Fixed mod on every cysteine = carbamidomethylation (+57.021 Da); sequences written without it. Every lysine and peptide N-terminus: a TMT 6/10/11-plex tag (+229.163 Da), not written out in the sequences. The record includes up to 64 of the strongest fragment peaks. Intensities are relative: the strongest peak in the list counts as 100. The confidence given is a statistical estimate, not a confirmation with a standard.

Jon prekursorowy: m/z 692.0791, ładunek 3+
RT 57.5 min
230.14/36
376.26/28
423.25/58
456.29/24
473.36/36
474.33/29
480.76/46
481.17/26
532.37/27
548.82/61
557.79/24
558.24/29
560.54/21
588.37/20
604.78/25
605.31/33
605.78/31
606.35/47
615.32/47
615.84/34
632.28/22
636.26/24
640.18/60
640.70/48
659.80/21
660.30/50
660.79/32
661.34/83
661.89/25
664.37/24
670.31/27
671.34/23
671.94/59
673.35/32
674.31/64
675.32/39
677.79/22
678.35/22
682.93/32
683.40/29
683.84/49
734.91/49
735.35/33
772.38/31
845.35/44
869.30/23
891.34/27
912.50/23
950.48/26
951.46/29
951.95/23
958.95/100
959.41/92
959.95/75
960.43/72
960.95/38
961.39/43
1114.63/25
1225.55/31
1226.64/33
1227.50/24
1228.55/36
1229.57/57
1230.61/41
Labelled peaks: y2 +KR at 532.37 | y3 +E at 661.34 | y5 +AL at 845.35 | y5++ at 423.25 | y6++ +D at 480.76 | b7 at 1114.63 | b8 +D at 1229.57 | b8++ at 615.32 | b12++ at 950.48 | b7++ or y8-H2O++ at 557.79 | b8 13C at 1230.61
Likeliest peptide: IGNAKGDDALEKR [90%]
Modifications: only the fixed ones
Error: +0.2 ppm
Share of listed intensity explained: 20%
Bonds covered: 5 of 12
Protein match: Phosphoserine aminotransferase (PSAT1, Q9Y617)
Observed mass: 2073.215 Da
Residues whose order the peaks leave open: I1-D7, A9-L10

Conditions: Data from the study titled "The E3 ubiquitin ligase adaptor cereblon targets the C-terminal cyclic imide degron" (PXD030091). Species listed for the study: Homo sapiens and Bos taurus. The study maps C-terminal cyclic imide post-translational modifications in proteins and tests whether the E3 ligase adaptor cereblon recognises them as degrons. Proteomes of tissues (red blood cells, bovine lens) and human cell lines were profiled by TMT-labelled quantitative proteomics to see how cereblon regulates these modifications globally. The proteins were cleaved with trypsin. Acquisition: CID on Orbitrap Fusion Lumos. MS2 resolution: low (0.5 m/z tolerance).